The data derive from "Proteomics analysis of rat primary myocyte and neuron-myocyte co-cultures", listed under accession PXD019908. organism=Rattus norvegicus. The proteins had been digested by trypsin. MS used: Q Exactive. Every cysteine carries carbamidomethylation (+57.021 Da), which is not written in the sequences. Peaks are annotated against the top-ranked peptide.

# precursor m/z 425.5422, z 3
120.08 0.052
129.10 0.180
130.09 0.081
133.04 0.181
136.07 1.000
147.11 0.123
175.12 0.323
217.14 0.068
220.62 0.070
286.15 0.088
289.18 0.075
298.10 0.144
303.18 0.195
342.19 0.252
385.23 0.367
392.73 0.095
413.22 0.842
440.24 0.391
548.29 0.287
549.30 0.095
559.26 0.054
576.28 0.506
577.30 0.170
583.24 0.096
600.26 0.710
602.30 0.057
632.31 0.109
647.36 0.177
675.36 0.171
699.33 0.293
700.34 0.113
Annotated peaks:
* 175.12 = y1
* 303.18 = y2
* 440.24 = y3
* 220.62 = y3²⁺
* 600.26 = y4
* 699.33 = y5
* 342.19 = b3
* 413.22 = b4
* 576.28 = b5
* 675.36 = b6
* 286.15 = y2-NH3
* 583.24 = y4-NH3
* 559.26 = b5-NH3
* 385.23 = a4
* 548.29 = a5
* 647.36 = a6
* 298.10 = CH internal
* 133.04 = imm. C(cam)
* 136.07 = imm. Y
Best match: RGQAYVCHQR
How sure: confident, 99%
PTMs: only the fixed ones; Chemical formula: C52H83N21O15S; Monoisotopic mass: 1273.6098 Da; Intensity explained: 83%